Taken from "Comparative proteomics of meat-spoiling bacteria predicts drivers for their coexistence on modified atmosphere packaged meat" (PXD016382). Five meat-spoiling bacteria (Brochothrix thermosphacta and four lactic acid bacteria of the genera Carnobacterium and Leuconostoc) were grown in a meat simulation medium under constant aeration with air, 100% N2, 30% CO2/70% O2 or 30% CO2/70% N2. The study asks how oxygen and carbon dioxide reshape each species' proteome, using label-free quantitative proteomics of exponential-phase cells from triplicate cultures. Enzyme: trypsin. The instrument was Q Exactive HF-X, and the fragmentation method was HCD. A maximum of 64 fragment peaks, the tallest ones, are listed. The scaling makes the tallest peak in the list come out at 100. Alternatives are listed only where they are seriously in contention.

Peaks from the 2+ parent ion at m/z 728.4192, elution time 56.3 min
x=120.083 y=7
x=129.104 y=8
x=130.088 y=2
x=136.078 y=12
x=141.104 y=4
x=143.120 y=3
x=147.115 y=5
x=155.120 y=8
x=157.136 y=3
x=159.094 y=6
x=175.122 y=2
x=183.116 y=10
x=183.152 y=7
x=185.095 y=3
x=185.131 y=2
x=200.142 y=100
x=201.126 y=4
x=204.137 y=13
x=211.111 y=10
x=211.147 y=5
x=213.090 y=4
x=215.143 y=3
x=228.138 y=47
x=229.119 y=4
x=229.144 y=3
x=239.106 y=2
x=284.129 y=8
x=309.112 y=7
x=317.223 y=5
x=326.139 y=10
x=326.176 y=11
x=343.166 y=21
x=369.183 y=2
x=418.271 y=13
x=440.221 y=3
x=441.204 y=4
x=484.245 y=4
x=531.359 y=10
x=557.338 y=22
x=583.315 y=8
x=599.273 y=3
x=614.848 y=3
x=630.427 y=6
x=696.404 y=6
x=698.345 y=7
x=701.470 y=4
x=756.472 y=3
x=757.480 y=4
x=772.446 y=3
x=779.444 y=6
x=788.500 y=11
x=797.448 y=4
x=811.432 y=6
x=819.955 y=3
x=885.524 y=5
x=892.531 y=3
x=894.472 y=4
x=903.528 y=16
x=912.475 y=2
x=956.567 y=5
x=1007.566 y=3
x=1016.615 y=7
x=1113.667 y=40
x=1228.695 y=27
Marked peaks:
y1-H2O	129.104
y1-NH3	130.088
y1	147.115
int. PL-CO	183.152
int. DP-CO	185.095
a2	200.142
y2	204.137
b2-NH3	211.111
int. PL	211.147
int. DP	213.090
int. IT	215.143
b2	228.138
y3	317.223
b3-NH3	326.139
int. IDP	326.176
b3	343.166
y4	418.271
b4	440.221
int. DPLD	441.204
int. PLDSA	484.245
y5	531.359
y11 2+	557.338
int. PLDSAV	583.315
y12 2+	614.848
y6	630.427
y7	701.470
y8	788.500
y9-H2O	885.524
y9	903.528
y10	1016.615
y11	1113.667
y12	1228.695
Potential peptides: {"NIDPLDSAVITIGK": "secure"}
Modifications: none
Calculated monoisotopic mass: 1454.7981 Da
Precursor mass error: +17.7 ppm
Intensity explained: 74%
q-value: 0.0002
Precursor neutral mass: 1454.824 Da
Stretches of unproven order: N1-I2